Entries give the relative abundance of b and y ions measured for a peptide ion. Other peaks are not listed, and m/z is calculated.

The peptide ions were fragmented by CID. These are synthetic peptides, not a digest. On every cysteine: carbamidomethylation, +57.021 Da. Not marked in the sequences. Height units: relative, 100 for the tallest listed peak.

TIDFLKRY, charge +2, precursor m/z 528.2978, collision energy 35
182.081 37 y1
215.139 18 b2
290.184 2 y4^2+
330.166 23 b3
338.182 17 y2
363.719 16 y5^2+
421.232 100 y6^2+
437.761 86 b7^2+
466.277 25 y3
477.234 6 b4
477.774 21 y7^2+
579.361 23 y4
590.318 4 b5
718.413 2 b6
726.430 37 y5
841.457 99 y6
874.515 49 b7

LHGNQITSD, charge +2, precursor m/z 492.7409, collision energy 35
221.077 63 y2
251.150 2 b2
322.124 55 y3
332.182 2 b6^2+
382.706 14 b7^2+
422.215 4 b4
426.222 39 b8^2+
435.209 16 y4
436.199 6 y8^2+
550.273 18 b5
663.357 100 b6
764.405 88 b7
851.437 6 b8

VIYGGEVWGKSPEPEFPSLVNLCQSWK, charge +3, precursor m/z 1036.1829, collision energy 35
333.192 1 y2
420.224 3 y3
548.283 4 y4
574.300 3 y9^2+
619.309 8 b6
666.342 38 y11^2+
701.854 3 b13^2+
708.313 15 y5
718.377 16 b7
739.877 30 y12^2+
750.380 2 b14^2+
804.398 1 y13^2+
814.901 6 b15^2+
821.397 9 y6
852.924 100 y14^2+
888.436 41 b16^2+
904.456 23 b8
917.446 3 y15^2+
935.440 43 y7
936.962 22 b17^2+
961.478 7 b9
965.972 32 y16^2+
980.478 8 b18^2+
1009.488 30 y17^2+
1073.536 13 y18^2+
1086.554 22 b20^2+
1089.573 10 b10
1102.046 56 y19^2+
1143.576 8 b21^2+
1147.593 9 y9
1176.605 17 b11
1195.086 63 y20^2+
1200.118 15 b22^2+
1234.625 10 y10
1244.620 22 y21^2+
1273.658 2 b12
1280.133 3 b23^2+
1309.141 3 y22^2+
1331.678 80 y11
1337.652 9 y23^2+
1344.162 3 b24^2+
1366.163 18 y24^2+
1387.678 4 b25^2+
1402.700 49 b13
1447.695 27 y25^2+
1478.746 7 y12
1480.718 7 b26^2+
1607.789 1 y13
1628.796 7 b15
1704.841 4 y14
1775.864 13 b16

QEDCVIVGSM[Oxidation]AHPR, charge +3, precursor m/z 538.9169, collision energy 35
175.119 2 y1
240.638 5 y4^2+
258.108 2 b2
272.172 28 y2
314.155 3 y5^2+
357.671 7 y6^2+
373.135 6 b3
386.182 82 y7^2+
409.231 9 y3
435.716 84 y8^2+
480.268 8 y4
492.258 70 y9^2+
533.166 100 b4
541.792 3 y10^2+
621.808 14 y11^2+
627.303 4 y5
632.234 2 b5
672.290 6 b12^2+
679.321 40 y12^2+
714.335 5 y6
743.842 3 y13^2+
745.319 4 b6
771.357 20 y7
870.425 11 y8

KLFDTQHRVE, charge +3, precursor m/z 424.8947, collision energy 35
148.060 3 y1
242.186 1 b2
247.129 3 y2
270.648 10 y4^2+
334.677 1 y5^2+
367.198 2 b6^2+
385.201 51 y6^2+
389.255 1 b3
403.230 12 y3
435.727 1 b7^2+
442.715 10 y7^2+
504.282 15 b4
513.778 5 b8^2+
516.249 56 y8^2+
540.289 35 y4
563.312 10 b9^2+
572.791 100 y9^2+
605.329 6 b5
668.347 2 y5
733.388 2 b6
769.395 1 y6
884.422 2 y7

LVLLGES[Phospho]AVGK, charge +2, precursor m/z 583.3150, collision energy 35
204.134 8 y2
213.160 16 b2
303.203 3 y3
326.244 26 b3
364.155 2 y7^2+
374.240 2 y4
420.697 2 y8^2+
439.328 16 b4
477.239 32 y9^2+
496.349 5 b5
526.773 100 y10^2+
541.238 8 y5
625.392 4 b6
670.281 3 y6
727.302 51 y7
792.390 2 b7
840.386 26 y8
863.427 2 b8
953.470 34 y9
962.496 10 b9
1019.517 3 b10
1052.539 1 y10

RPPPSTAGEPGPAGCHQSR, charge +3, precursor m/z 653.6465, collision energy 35
254.161 2 b2
262.151 1 y2
344.153 1 y5^2+
372.664 2 y6^2+
390.210 2 y3
447.227 9 b9^2+
448.267 2 b4
456.709 24 y8^2+
485.220 3 y9^2+
495.754 1 b10^2+
524.265 8 b11^2+
527.268 3 y4
533.746 100 y10^2+
535.299 2 b5
572.791 6 b12^2+
598.267 4 y11^2+
608.309 8 b13^2+
626.778 19 y12^2+
636.346 31 b6
636.820 12 b14^2+
662.297 2 y13^2+
687.299 2 y5
707.383 7 b7
744.321 10 y6
756.336 3 y15^2+
764.405 7 b8
785.365 4 b16^2+
804.863 4 y16^2+
815.358 5 y7
849.394 4 b17^2+
853.389 5 y17^2+
892.910 2 b18^2+
893.448 51 b9
901.916 6 y18^2+
912.410 9 y8
969.432 4 y9
1047.522 6 b11
1066.485 11 y10

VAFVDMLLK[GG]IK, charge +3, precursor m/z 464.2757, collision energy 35
147.113 5 y1
171.113 13 b2
251.671 3 y3^2+
260.197 15 y2
308.213 22 y4^2+
318.181 3 b3
364.755 9 y5^2+
417.250 4 b4
430.275 7 y6^2+
487.789 3 y7^2+
502.335 58 y3
532.277 6 b5
537.323 12 y8^2+
566.315 5 b9^2+
610.857 100 y9^2+
615.419 47 y4
646.376 27 y10^2+
663.317 29 b6
728.503 5 y5
776.401 28 b7
859.543 1 y6
889.485 2 b8
974.570 2 y7

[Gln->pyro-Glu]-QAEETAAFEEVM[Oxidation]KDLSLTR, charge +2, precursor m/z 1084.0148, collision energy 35
312.119 6 b3
389.251 8 y3
441.162 11 b4
476.283 26 y4
539.800 8 y9^2+
542.209 23 b5
589.367 100 y5
604.321 4 y10^2+
613.246 42 b6
668.842 3 y11^2+
684.284 88 b7
704.394 61 y6
732.322 3 b13^2+
742.377 20 y12^2+
777.895 15 y13^2+
789.835 2 b14^2+
813.414 24 y14^2+
831.352 42 b8
832.489 83 y7
846.377 3 b15^2+
863.938 45 y15^2+
889.893 6 b16^2+
928.459 30 y16^2+
946.435 3 b17^2+
960.395 14 b9
979.524 50 y8
992.980 6 y17^2+
996.959 5 b18^2+
1028.499 10 y18^2+
1089.437 5 b10
1188.505 11 b11
1207.635 47 y10
1335.541 2 b12
1336.678 60 y11
1463.636 2 b13
1483.746 56 y12
1554.783 34 y13
1578.663 38 b14
1625.820 10 y14
1691.747 7 b15
1726.868 2 y15
1778.779 2 b16
1992.911 2 b18

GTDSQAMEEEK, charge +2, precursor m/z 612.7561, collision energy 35
274.103 4 b3
276.155 12 y2
361.135 13 b4
405.198 27 y3
476.208 2 y8^2+
489.194 29 b5
533.721 12 y9^2+
534.241 58 y4
560.231 25 b6
584.245 4 y10^2+
665.281 58 y5
691.272 25 b7
736.318 100 y6
820.314 23 b8
864.377 27 y7
949.357 17 b9
951.409 29 y8
1066.436 23 y9
1078.399 21 b10